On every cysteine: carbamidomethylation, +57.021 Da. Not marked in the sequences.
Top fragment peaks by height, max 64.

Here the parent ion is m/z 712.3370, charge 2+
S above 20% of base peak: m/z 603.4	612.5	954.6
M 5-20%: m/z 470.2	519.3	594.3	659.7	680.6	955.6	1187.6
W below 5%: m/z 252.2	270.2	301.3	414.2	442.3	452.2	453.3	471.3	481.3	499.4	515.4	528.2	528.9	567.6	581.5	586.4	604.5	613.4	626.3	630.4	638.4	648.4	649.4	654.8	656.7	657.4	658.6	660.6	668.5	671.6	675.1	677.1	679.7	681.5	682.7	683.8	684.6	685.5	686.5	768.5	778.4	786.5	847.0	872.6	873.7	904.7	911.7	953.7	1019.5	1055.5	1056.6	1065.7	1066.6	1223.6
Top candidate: AEPATPAEAAQSDR[+10.0083], secure, 99%
Precursor mass error: -1.4 ppm
Explained intensity: 61%
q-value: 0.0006
Source protein: Myb-binding protein 1A (Mybbp1a, Q7TPV4)
Protein positions: 10-23
Precursor neutral mass: 1422.659 Da
Residues the ladder does not order: P3-A4, P6-A7, A10-R14
Peak annotations: 612.5: y12++, 954.6: y9, 603.4: y12-H2O++, 955.6: y9 M+1, 470.2: b5, 1055.5: y10, 677.1: y13++, 270.2: a3, 657.4: y6, 786.5: y7, 1056.6: y10 M+1, 586.4: y5, 452.2: b5-H2O, 1223.6: y12, 471.3: b5 M+1

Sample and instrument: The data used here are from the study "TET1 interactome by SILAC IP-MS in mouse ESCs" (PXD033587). Species sampled: Mus musculus. Sample conditions: material: embryonic stem cells; silac mix: empty vector IP (light) vs Tet1 FLAG IP (heavy). Proteins were proteolysed with trypsin. Peptides were fragmented with CID and the spectra were recorded on LTQ Orbitrap Velos. The fragment scans are low resolution (about ±0.5 m/z).